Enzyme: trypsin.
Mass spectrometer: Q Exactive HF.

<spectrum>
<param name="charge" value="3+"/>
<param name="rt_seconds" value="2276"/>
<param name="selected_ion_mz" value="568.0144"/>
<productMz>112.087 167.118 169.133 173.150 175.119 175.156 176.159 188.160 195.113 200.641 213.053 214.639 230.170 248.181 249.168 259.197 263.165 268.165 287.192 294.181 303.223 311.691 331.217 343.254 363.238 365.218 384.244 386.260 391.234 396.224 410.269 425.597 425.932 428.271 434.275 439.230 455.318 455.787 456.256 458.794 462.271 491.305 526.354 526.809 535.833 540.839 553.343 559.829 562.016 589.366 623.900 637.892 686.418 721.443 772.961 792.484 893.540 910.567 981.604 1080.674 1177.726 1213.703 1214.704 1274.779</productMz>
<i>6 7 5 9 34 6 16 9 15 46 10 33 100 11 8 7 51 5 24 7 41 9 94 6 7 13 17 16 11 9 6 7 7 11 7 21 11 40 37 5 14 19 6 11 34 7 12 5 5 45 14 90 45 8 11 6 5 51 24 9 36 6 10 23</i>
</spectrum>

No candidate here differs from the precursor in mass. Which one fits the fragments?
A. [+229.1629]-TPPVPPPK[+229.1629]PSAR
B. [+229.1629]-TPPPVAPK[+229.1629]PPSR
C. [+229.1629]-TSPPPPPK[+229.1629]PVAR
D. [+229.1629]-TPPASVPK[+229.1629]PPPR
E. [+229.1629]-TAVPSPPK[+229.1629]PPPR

(B)

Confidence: confident
Ions assigned:
whole tag: 230.170
b1: 331.217
y10^2: 637.892
y6: 910.567
y9^2: 589.366
y11^2: 686.418
a1: 303.223
y6^2: 455.787
y4: 456.256
y9: 1177.726
y1: 175.119
y7: 981.604
y10: 1274.779
y4-NH3: 439.230
y7^2: 491.305
int(PP): 195.113
int(PPPVA): 462.271
b8^2: 623.900
int(PPVA): 365.218
int(PPPV): 391.234
b2: 428.271
int(PK[+229.1629]): 455.318
y8: 1080.674
b5: 721.443
int(PPV): 294.181
y10^3 13C: 425.932
int(PP-CO): 167.118
y10^3: 425.597
y8^2: 540.839
b6: 792.484
R-NH3 immonium: 112.087
int(APK[+229.1629]): 526.354
y6-NH3: 893.540
int(PVA): 268.165
precursor-H2O^3: 562.016